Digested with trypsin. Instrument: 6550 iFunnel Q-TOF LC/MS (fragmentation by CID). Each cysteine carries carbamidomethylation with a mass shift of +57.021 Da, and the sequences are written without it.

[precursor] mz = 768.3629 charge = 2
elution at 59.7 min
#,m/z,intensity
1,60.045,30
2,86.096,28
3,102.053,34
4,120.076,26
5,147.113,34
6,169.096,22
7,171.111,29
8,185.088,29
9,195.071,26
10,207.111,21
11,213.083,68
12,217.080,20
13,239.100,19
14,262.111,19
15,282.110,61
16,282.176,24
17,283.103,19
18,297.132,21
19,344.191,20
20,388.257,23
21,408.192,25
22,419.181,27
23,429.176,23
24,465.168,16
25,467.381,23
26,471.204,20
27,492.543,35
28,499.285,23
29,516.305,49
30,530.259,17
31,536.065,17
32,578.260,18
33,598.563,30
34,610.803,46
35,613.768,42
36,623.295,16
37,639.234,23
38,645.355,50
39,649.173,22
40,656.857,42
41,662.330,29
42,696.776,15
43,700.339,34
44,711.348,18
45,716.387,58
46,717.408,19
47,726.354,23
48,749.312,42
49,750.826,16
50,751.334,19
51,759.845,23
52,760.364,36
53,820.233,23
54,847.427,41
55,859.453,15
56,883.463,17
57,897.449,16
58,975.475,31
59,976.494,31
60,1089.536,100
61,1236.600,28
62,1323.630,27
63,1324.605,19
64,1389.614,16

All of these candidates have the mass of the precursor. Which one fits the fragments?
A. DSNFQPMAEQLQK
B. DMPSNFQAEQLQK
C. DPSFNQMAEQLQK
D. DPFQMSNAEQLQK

It is C, DPSFNQMAEQLQK.

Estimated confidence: 99%
Explained peaks:
| m/z | ion |
|---|---|
| 1089.536 | y9 |
| 213.083 | b2 |
| 282.110 | b3-H2O |
| 716.387 | y6 |
| 645.355 | y5 |
| 516.305 | y4 |
| 847.427 | y7 |
| 147.113 | y1 |
| 975.475 | y8 |
| 60.045 | Imm-S |
| 662.330 | y11²⁺ |
| 1236.600 | y10 |
| 86.096 | Imm-L/I |
| 1323.630 | y11 |
| 499.285 | y4-NH3 |
| 388.257 | y3 |
| 429.176 | b4-H2O |
| 759.845 | parent-NH3²⁺ |
| 1389.614 | b12 |